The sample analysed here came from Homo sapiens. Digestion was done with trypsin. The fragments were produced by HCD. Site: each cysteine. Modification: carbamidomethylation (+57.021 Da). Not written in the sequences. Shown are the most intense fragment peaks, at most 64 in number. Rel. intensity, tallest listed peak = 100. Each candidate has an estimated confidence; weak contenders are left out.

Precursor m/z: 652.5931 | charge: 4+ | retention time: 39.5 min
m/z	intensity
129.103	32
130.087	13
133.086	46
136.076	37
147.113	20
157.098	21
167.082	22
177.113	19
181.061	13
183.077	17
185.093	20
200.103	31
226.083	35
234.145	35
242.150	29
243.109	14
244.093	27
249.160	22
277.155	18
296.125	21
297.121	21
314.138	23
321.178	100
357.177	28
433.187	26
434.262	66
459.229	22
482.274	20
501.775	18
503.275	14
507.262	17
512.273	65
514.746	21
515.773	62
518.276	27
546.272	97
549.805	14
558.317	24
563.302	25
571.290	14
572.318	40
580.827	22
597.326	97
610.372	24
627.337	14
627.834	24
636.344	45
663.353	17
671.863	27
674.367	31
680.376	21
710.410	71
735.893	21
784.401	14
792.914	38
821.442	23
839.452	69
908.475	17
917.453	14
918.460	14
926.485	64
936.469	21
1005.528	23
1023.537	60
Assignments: y_1-18 129.103, y_1-17 130.087, imm. Y 136.076, y_1 147.113, int PS-28 157.098, int PS-18 167.082, int PS 185.093, int QA 200.103, int NE-18 226.083, y_2 234.145, int LQ 242.150, int QN 243.109, int NE 244.093, int LY-28 249.160, int LY 277.155, y_3 321.178, int NEL 357.177, b_3 433.187, y_4 434.262, b_7^2+ 459.229, b_4-64 482.274, b_8-17^2+ 507.262, y_9^2+ 512.273, b_8^2+ 515.773, a_4 518.276, b_4 546.272, b_9^2+ 572.318, y_5 597.326, b_5-64 610.372, b_10-18^2+ 627.337, b_10-17^2+ 627.834, b_10^2+ 636.344, b_11-17^2+ 663.353, b_11^2+ 671.863, b_5 674.367, y_6 710.410, b_12^2+ 735.893, b_13-17^2+ 784.401, b_13^2+ 792.914, y_7-18 821.442, y_7 839.452, y_8-18 908.475, b_7 917.453, b_7 M+1 918.460, y_8 926.485, y_9-18 1005.528, y_9 1023.537
Peptide candidates:
1) M(ox)REIKNELLQAQNPSELYLSSK 99%
Modified residues: oxidation on M1 | Precursor mass error: +2.3 ppm | Species: Homo sapiens | Neutral mass: 2606.343 Da